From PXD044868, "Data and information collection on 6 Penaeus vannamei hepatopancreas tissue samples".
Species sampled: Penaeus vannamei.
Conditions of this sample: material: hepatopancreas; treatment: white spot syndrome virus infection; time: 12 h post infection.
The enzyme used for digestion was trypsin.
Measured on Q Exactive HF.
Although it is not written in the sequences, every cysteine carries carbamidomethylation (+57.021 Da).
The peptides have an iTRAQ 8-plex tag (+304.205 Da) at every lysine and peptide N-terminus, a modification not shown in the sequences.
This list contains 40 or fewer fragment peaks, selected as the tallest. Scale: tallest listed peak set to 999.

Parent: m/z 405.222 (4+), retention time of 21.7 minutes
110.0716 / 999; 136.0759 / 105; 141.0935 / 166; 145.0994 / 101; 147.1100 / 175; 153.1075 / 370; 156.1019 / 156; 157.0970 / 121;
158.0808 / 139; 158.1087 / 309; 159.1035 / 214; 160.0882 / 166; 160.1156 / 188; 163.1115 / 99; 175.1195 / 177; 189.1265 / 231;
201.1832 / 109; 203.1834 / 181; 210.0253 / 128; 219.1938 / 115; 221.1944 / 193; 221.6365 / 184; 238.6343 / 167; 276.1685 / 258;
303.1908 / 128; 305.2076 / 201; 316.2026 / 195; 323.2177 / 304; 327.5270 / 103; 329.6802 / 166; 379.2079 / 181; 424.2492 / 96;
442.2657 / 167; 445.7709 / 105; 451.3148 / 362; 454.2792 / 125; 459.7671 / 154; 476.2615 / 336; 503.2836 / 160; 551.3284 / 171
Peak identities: [(175.1195, "y1+ +R"), (379.2079, "y3+ +GF"), (476.2615, "y4+ +P"), (238.6343, "y4++"), (424.2492, "b5++"), (459.7671, "b6++ +A"), (503.2836, "b7++ +S"), (110.0716, "Imm-H")]
Best hit: RLESGASHPGFR 98%
Formula: C63[13C]7H112N23[15N]O20 | Matched intensity: 28% | Backbone bonds with an ion: 6 of 11 | Organism: Penaeus vannamei | Neutral mass: 1616.859 Da | Order taken from the database: R1-G5, G10-F11